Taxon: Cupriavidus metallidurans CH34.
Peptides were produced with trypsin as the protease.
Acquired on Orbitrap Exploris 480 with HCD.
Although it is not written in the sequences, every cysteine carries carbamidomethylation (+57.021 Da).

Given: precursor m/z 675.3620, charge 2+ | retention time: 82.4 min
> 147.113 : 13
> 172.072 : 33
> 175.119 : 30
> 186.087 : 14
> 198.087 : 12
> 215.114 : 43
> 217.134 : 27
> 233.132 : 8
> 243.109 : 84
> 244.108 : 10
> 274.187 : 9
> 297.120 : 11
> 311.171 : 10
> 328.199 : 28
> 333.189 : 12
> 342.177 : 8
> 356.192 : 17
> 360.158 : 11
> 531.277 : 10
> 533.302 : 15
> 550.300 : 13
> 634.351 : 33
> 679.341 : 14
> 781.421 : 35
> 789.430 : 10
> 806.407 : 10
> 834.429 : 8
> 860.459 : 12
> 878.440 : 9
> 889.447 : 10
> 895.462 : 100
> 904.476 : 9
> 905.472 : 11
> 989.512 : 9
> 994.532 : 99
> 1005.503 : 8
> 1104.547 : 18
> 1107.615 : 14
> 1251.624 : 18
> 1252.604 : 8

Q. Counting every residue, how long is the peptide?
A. A total of 14 residues.

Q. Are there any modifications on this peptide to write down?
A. No reportable modification.

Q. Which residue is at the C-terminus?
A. Arginine, R.

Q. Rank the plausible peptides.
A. GGGAIVNFTSISAR
Match probability: 0.99

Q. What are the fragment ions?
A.
175.119 y1 +R
333.189 y3 +SA
533.302 y5 +SI
634.351 y6 +T
781.421 y7 +F
895.462 y8 +N
994.532 y9 +V
1107.615 y10 +I
172.072 b3 +GGG
243.109 b4 +A
356.192 b5 +I
878.440 y8-NH3
215.114 a4
328.199 a5
186.087 internal-GGA

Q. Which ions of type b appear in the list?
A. b3, b4 and b5.

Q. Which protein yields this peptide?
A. Short chain dehydrogenase/reductase (Rmet_3320, Q1LI34), residues 129 to 142.

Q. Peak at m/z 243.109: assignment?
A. The peak at m/z 243.109 comes from b4, that is, the first 4 residues (GGGA), charge 1+.